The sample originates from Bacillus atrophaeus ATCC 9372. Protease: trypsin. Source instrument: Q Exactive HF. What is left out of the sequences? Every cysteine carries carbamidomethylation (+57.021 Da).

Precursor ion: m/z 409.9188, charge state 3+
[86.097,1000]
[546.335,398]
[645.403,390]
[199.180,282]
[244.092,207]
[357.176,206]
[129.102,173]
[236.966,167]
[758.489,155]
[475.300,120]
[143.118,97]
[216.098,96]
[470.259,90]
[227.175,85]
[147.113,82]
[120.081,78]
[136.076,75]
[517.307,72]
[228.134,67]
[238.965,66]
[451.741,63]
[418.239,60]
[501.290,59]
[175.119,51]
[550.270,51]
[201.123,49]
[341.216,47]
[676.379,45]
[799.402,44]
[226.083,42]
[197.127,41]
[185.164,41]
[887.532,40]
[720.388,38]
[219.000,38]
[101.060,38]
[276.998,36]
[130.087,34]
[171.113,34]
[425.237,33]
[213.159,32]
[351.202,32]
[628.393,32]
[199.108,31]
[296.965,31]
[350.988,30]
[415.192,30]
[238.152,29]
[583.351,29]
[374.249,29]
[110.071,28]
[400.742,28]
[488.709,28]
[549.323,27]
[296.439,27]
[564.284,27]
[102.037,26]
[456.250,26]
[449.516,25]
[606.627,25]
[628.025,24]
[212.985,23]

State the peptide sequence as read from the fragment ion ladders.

Precursor: m/z 409.9188; charge: 3+; neutral mass: 1226.735 Da.

y series, read from the C-terminus, beginning at water plus a proton (19.018):
y1 147.113: +128.095 = K
y3 374.249: +227.136 = perhaps A + R, or L/I + N, or Q + V (order unknown)
y4 475.300: +101.051 = T
y5 546.335: +71.035 = A
y6 645.403: +99.068 = V
y7 758.489: +113.086 = L/I
y8 887.532: +129.043 = E
MH+ exceeds the last y ion by 340.21, corresponding to an unassigned stretch

b ions read from the N-terminal end; the starting point is a proton (1.007):
b2 227.175: +226.168 = maybe L/I + L/I
b3 341.216: +114.041 = N
b4 470.259: +129.043 = E
b5 583.351: +113.092 = L/I

From these steps alone: (226.168 Da)NELVAT(227.136 Da)K. Read L as L or I.

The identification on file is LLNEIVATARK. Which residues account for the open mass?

226.168: LL, 226.168 by calculation
227.136: AR, 227.138 by calculation
Total: 1226.735 Da calculated, 1226.735 Da from the precursor.

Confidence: near certain, 99%
Fragment assignments:
| m/z | ion |
|---|---|
| 86.097 | imm L/I |
| 129.102 | y1-H2O |
| 130.087 | y1-NH3 |
| 143.118 | int. VA-CO |
| 147.113 | y1 |
| 171.113 | int. VA |
| 185.164 | int. IV-CO |
| 199.180 | a2 |
| 213.159 | int. IV |
| 216.098 | int. NE-CO |
| 226.083 | int. NE-H2O |
| 227.175 | b2 |
| 228.134 | int. LN |
| 238.152 | y4 2+ |
| 244.092 | int. NE |
| 341.216 | b3 |
| 357.176 | int. LNE |
| 374.249 | y3 |
| 470.259 | b4 |
| 475.300 | y4 |
| 501.290 | y9 2+ |
| 546.335 | y5 |
| 549.323 | y10-NH3 2+ |
| 583.351 | b5 |
| 645.403 | y6 |
| 758.489 | y7 |
| 887.532 | y8 |